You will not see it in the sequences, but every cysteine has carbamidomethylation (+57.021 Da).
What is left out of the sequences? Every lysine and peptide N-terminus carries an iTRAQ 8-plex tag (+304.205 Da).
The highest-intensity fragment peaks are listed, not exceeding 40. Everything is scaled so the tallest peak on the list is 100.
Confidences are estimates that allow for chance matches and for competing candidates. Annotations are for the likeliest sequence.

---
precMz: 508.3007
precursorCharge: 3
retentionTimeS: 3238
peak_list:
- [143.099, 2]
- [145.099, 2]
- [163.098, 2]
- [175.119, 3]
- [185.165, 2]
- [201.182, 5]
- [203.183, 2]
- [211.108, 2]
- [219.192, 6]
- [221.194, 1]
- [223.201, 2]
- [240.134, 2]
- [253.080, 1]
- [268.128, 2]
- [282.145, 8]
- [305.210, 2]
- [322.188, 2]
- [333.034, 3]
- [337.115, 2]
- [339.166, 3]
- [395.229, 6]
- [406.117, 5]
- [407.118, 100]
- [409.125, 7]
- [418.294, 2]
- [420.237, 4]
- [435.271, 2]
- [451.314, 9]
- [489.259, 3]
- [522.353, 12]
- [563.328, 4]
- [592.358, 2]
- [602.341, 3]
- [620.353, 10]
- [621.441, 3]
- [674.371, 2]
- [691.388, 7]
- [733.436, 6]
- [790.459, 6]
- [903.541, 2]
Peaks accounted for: 175.119 [y(1)], 322.188 [y(2)], 435.271 [y(3)], 563.328 [y(4)], 691.388 [y(5)], 790.459 [y(6)], 903.541 [y(7)], 420.237 [b(1)], 620.353 [b(3)], 733.436 [b(4)], 489.259 [b(2)-H2O], 602.341 [b(3)-H2O], 592.358 [a(3)], 305.210 [whole tag]
Top candidate: DSLLVQQLFR (0.99)
Modified residues: only the fixed ones; Chemical formula: C62[13C]7H115N18[15N]O19; Calculated mass: 1521.8822 Da; Error: -1.3 ppm; Explained intensity: 23%; Protein match: Spectrin alpha chain (C7M84_018870, A0A3R7LUE4); Species: Penaeus vannamei; Observed mass: 1521.880 Da; Residues whose order the peaks leave open: S2-L3

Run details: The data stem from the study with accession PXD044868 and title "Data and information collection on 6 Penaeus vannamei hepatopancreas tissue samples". Sample origin: Penaeus vannamei. The protease here was trypsin. Instrument | Q Exactive HF.